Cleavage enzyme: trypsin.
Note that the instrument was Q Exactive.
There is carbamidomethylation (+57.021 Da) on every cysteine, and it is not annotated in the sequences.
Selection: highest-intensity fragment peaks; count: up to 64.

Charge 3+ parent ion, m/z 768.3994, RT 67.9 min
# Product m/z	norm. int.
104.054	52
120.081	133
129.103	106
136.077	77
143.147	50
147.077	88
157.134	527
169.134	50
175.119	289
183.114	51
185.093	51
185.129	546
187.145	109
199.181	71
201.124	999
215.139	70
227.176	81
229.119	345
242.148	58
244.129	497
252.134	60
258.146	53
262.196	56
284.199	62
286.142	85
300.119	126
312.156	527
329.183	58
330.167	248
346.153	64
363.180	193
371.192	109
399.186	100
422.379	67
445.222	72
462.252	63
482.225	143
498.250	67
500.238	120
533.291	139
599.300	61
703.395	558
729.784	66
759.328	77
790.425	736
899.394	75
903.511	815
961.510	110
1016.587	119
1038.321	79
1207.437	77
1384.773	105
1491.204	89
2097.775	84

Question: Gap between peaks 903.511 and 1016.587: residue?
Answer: Peak-to-peak difference 113.076; matches leucine or isoleucine (L/I), residue mass 113.084.

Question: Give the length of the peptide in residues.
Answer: It contains 23 residues.

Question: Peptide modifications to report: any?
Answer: Negative.

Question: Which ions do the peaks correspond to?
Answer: 175.119 (y1); 363.180 (y3); 462.252 (y4); 533.291 (y5); 703.395 (y7); 790.425 (y8); 903.511 (y9); 1016.587 (y10); 185.129 (b2); 284.199 (b3); 759.328 (b7); 346.153 (y3-NH3); 445.222 (y4-NH3); 899.394 (b9-H2O); 157.134 (a2); 183.114 (int(IS-H2O)); 187.145 (int(TI-CO)); 199.181 (int(II-CO)); 201.124 (int(IS)); 215.139 (int(TI)); 227.176 (int(II)); 258.146 (int(ISG)); 286.142 (int(VDA)); 329.183 (int(SGLA)); 371.192 (int(PATT)); 104.054 (imm. M)

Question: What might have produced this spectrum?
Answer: AIVDACETGPATTIISGLAVGMR [99%]

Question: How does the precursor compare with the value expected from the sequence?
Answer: The deviation from the calculated m/z of 768.3960 is +4.5 ppm.

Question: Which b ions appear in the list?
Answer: b2, b3 and b7.

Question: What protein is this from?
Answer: Putative K(+)-stimulated pyrophosphate-energized sodium pump (hppA, S6A377, Treponema pedis), residues 397 to 419.